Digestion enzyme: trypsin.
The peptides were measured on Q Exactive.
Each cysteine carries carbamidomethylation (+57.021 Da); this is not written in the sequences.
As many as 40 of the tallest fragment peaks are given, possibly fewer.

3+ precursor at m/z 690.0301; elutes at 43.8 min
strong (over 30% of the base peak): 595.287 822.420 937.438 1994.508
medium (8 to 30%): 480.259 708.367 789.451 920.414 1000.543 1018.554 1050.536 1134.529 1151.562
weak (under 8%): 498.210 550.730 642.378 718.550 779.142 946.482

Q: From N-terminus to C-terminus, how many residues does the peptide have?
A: 18 residues in total.

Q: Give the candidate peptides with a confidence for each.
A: {"DLTAKLFQTIDNLDYAAR": 0.99}

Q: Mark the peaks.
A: 480.259 is y4 | 595.287 is y5 | 642.378 is b6 | 708.367 is y6 | 789.451 is b7 | 822.420 is y7 | 920.414 is y8-NH3 | 937.438 is y8 | 1000.543 is b9-H2O | 1018.554 is b9 | 1050.536 is y9 | 1134.529 is y10-NH3 | 1151.562 is y10

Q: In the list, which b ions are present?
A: b6, b7 and b9.

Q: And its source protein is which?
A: Oxygen-evolving enhancer protein 3-2, chloroplastic (PSBQ2, Q41932), residues 187 to 204; it is shared, with other genes numbering 1.

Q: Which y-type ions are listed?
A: y4, y5, y6, y7, y8, y9 and y10.

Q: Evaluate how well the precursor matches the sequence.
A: A theoretical m/z of 690.0285 puts the error at +2.3 ppm.